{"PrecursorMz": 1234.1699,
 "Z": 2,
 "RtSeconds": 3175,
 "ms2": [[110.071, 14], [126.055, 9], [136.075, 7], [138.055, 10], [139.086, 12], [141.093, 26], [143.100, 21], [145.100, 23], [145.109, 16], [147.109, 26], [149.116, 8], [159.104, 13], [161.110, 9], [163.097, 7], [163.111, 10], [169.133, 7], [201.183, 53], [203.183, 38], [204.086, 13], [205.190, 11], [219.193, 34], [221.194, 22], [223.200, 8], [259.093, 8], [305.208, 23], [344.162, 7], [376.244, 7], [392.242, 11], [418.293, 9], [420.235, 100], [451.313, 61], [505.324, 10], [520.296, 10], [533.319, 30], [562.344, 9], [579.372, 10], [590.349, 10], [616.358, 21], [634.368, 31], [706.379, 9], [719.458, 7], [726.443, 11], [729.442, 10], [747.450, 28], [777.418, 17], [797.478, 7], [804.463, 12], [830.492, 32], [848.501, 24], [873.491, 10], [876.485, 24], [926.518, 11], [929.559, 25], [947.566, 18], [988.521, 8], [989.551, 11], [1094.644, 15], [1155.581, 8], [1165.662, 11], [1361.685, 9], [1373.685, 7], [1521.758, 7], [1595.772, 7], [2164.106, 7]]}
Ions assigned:
m/z 451.313: y1
m/z 579.372: y2
m/z 726.443: y3
m/z 797.478: y4
m/z 926.518: y5
m/z 1155.581: y7
m/z 1373.685: y9
m/z 420.235: b1
m/z 533.319: b2
m/z 634.368: b3
m/z 747.450: b4
m/z 848.501: b5
m/z 947.566: b6
m/z 1094.644: b7
m/z 1165.662: b8
m/z 562.344: y2-NH3
m/z 616.358: b3-H2O
m/z 729.442: b4-H2O
m/z 830.492: b5-H2O
m/z 929.559: b6-H2O
m/z 392.242: a1
m/z 505.324: a2
m/z 719.458: a4
m/z 305.208: intact tag
Peptide matches: {"(+304.21)-DLTLTVFAFNDEAFQK(+304.21)": "confident"}
Precursor error: -0.1 ppm | Share of listed intensity explained: 48% | Measured neutral mass: 2466.325 Da | Residues whose order the peaks leave open: N10-D11

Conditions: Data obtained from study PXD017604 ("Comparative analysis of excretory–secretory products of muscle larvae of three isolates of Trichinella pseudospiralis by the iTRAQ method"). The sample derives from Trichinella pseudospiralis. Excretory-secretory products of muscle larvae from three geographic isolates of Trichinella pseudospiralis (Russia, USA, Australia) were compared by iTRAQ-based quantitative proteomics. Each isolate was labelled with two iTRAQ channels, and all six were pooled, so every run holds all isolates. Sample conditions: material: excretory-secretory products of muscle larvae; time: muscle larva stage; isolates mixed: USA, Australia, Russia (2 channels each). enzyme=trypsin. Acquired on Q Exactive.